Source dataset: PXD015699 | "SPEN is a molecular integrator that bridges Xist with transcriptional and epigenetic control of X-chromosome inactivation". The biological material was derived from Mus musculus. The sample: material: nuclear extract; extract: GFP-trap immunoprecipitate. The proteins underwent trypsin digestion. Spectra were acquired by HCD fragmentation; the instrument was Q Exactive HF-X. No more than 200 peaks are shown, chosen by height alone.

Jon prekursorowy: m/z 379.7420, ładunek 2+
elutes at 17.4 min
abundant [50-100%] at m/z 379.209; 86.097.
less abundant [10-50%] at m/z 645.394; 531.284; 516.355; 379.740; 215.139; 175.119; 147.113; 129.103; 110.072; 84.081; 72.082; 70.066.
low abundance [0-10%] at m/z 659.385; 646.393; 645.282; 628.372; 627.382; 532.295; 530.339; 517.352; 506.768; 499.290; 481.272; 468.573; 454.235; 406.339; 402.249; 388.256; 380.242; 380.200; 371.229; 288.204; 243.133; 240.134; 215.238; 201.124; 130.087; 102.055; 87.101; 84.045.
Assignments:
mz,ion
84.05,E-H2O immonium
84.08,K-NH3 immonium
86.10,L/I immonium
87.10,L/I immonium isotope
102.06,E immonium
129.10,y1-H2O+
130.09,y1-NH3+
147.11,y1+
201.12,y2-NH3+
215.14,a2+
243.13,b2+
371.23,b3+
379.74,precursor++
380.24,precursor++ isotope
388.26,y4+
516.36,y5+
627.38,y6-H2O+
628.37,y6-NH3+
645.39,y6+
646.39,y6+ isotope
Assignment: IEKLGAK, fair, 70%
Neutral mass: 757.469 Da